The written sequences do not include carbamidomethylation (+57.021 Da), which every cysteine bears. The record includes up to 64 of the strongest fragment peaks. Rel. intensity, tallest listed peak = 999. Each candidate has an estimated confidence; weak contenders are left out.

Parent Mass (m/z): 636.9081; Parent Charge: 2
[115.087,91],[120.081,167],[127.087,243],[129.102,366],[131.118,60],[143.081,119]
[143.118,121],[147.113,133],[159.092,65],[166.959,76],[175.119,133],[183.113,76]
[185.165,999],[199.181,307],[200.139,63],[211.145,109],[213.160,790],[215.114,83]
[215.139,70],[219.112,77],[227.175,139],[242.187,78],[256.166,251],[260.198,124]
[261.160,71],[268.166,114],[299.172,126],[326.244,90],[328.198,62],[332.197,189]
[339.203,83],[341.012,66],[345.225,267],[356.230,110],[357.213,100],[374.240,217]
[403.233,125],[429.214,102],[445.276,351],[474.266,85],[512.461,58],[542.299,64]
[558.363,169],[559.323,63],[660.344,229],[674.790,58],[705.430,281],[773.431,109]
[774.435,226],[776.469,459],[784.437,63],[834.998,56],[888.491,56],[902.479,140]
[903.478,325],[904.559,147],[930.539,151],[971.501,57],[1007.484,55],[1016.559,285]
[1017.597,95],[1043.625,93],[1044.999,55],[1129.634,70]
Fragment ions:
115.09: a1
120.08: immonium F
129.10: y1-18
143.08: b1
147.11: y1
242.19: y2-18
256.17: b2
260.20: y2
299.17: internal-IAN
332.20: internal-AFI
356.23: y3-18
357.21: y3-17
374.24: y3
403.23: internal-AFIA
445.28: y4
558.36: y5
705.43: y6
776.47: y7
904.56: y8
Call: [+43.0058]-VLLKAFIANLK (very strong)
PTMs: carbamylation on the N-terminus; Elemental formula: C61H105N15O14; From protein: Huntingtin (HTT, P42858); Residues: 250-260; Taxon: Homo sapiens; Precursor neutral mass: 1271.802 Da

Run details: Biological source: Homo sapiens. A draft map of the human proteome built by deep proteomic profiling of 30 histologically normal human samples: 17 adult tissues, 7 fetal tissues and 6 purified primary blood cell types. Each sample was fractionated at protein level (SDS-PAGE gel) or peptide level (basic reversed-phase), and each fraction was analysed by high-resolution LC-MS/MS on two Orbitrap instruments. The sample: clinical group: histologically normal; time: adult; material: CD4+ T cells; extract: SDS-PAGE gel protein fractionation; method: gel fractionation, LTQ Orbitrap Velos; fraction: 40. Cleaved with trypsin. Fragmentation type: HCD.